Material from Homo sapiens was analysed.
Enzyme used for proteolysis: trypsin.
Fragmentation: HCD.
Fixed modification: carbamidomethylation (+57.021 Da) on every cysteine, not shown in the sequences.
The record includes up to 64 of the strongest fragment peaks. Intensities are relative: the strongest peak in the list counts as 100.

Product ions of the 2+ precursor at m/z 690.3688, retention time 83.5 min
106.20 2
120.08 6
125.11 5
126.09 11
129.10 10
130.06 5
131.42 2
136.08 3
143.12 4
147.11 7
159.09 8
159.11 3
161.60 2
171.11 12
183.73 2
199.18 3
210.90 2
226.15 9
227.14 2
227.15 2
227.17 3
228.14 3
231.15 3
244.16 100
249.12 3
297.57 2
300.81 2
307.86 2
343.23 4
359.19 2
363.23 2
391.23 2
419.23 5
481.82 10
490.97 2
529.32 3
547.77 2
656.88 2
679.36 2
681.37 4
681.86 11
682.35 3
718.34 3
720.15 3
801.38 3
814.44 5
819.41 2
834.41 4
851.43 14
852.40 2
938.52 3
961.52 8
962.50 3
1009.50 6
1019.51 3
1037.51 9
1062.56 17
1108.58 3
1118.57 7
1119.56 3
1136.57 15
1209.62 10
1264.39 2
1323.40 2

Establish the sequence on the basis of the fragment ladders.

With a charge of 2+, the precursor at m/z 690.3688 amounts to 1378.723 Da as a neutral molecule.

Here is the y series, read from the C-terminus and starting from water plus a proton (19.018):
y1 147.11: +128.09 = K
y2 244.16: +97.05 = P
y3 343.23: +99.07 = V
y4 529.32: +186.09 = W
y? 814.44: +285.12 = a gap of unknown composition
y? 961.52: +147.08 = F
y? 1062.56: +101.04 = T
y? 1209.62: +147.06 = F
Whole peptide (MH+) minus the last y ion: 170.11 = a gap (could be A + V, or G + L/I, in either order)

b series read N-terminus first; origin at a proton (1.007):
b? 171.11: +170.10 = a gap (could be A + V, or G + L/I, in either order)
b? 419.23: +248.12 = a gap (could be F + T, in either order)
b? 851.43: +432.20 = a gap of unknown composition
b? 1037.51: +186.08 = W
b? 1136.57: +99.06 = V
Taking water and the last b ion from MH+ leaves 225.15 = a gap (could be K + P, in either order)

So far the sequence reads <gap 170.10>FTF<gap 285.12>WVPK, with masses in place of the unread parts.

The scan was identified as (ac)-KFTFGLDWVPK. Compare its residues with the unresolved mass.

(ac)-K accounts for the 170.10 gap (calc. 170.106).
GLD accounts for the 285.12 gap (calc. 285.132).
Calculated mass 1378.729 Da; observed 1378.723 Da.

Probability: 99%
Fragment assignments:
120.08 → imm F
129.10 → y1-H2O
143.12 → a1
147.11 → y1
159.09 → imm W
171.11 → b1
226.15 → y2-H2O
227.14 → y2-NH3
244.16 → y2
249.12 → int(FT)
343.23 → y3
391.23 → a3
419.23 → b3
529.32 → y4
681.37 → p-H2O^2
681.86 → p-NH3^2
814.44 → y7
834.41 → b7-NH3
851.43 → b7
961.52 → y8
1037.51 → b8
1062.56 → y9
1108.58 → a9
1118.57 → b9-H2O
1119.56 → b9-NH3
1136.57 → b9
1209.62 → y10